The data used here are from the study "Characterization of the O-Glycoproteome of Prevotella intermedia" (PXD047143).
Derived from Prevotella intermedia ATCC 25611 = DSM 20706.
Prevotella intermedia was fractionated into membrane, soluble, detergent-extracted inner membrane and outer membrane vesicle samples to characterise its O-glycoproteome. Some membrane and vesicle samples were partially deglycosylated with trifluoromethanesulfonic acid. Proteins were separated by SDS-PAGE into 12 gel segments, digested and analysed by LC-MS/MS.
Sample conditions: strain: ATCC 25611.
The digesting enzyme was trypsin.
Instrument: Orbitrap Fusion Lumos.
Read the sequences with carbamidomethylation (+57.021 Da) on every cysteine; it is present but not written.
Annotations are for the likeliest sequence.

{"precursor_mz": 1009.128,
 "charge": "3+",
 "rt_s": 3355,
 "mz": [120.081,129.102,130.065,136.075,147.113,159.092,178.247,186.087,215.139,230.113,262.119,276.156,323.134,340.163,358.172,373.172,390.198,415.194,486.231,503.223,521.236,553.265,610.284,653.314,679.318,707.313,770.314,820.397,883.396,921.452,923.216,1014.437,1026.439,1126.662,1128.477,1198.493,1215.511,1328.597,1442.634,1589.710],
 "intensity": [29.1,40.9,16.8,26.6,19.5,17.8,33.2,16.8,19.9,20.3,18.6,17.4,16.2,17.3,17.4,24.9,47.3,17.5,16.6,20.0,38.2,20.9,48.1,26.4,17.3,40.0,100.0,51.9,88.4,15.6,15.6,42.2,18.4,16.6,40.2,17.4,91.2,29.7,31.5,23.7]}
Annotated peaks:
147.11,y1
276.16,y2
390.20,y3
553.27,y4
610.28,y5
770.31,y6
883.40,y7
1014.44,y8
1128.48,y9
1215.51,y10
1328.60,y11
1442.63,y12
1589.71,y13
358.17,b3
521.24,b4
707.31,b5
820.40,b6
921.45,b7
653.31,b11++
129.10,y1-H2O
373.17,y3-NH3
1198.49,y10-NH3
340.16,b3-H2O
503.22,b4-H2O
679.32,a5
186.09,int(QG)
215.14,int(IT)
230.11,int(TQ)
262.12,int(FN)
415.19,int(TQGQ)
120.08,imm F
136.08,imm Y
159.09,imm W
Top hit: DNKYWITQGQAMFNLSNMLCGYNEK
Conf.: very strong, 99%
Formula: C132H197N35O41S3 | Bond coverage: 19 of 24 | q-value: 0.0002 | Taxon: Prevotella intermedia | Measured neutral mass: 3024.362 Da | Residues whose order the peaks leave open: D1-K3, Q8-A11